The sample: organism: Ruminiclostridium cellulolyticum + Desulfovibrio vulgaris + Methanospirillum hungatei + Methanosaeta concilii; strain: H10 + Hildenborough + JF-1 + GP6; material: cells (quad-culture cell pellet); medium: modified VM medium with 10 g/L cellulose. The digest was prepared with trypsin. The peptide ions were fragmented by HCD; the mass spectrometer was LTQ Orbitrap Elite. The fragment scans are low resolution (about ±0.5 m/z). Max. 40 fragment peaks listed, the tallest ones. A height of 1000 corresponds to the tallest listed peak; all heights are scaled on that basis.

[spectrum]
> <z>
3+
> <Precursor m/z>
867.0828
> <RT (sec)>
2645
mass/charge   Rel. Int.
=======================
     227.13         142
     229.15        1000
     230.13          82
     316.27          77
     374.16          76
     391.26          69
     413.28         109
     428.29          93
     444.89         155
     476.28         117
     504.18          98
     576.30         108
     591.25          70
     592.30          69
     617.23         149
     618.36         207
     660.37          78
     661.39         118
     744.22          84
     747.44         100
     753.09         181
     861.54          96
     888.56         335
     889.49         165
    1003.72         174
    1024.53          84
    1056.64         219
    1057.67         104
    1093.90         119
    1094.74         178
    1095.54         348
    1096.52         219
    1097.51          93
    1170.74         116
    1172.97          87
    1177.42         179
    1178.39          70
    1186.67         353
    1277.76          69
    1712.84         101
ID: YDANKPATYAPEFQDPSKYPSPL - 0.99
Matched intensity: 55% | Bonds covered: 8 of 22 | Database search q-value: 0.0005 | From protein: Endoglucanase F (celCCF, P37698) | Protein positions: 132-154 | Measured neutral mass: 2598.227 Da | Peptide ends: one end was not made by the enzyme | Order taken from the database: Y1-K5, P6-Y9, P11-D15, P16-K18, P22-L23
Peak labels: y2 = 229.15, y3 = 316.27, y4 = 413.28, y5 = 576.30, y8 = 888.56, y8²⁺ = 444.89, y13²⁺ = 753.09, b5 = 592.30, b9 = 1024.53, b10 = 1095.54, b19²⁺ = 1093.90, b12²⁺ or a6 = 661.39, b18-H2O²⁺ or y9 = 1003.72, b21-H2O²⁺ or b21-NH3²⁺ = 1177.42, y8 isotope = 889.49, b10 isotope = 1096.52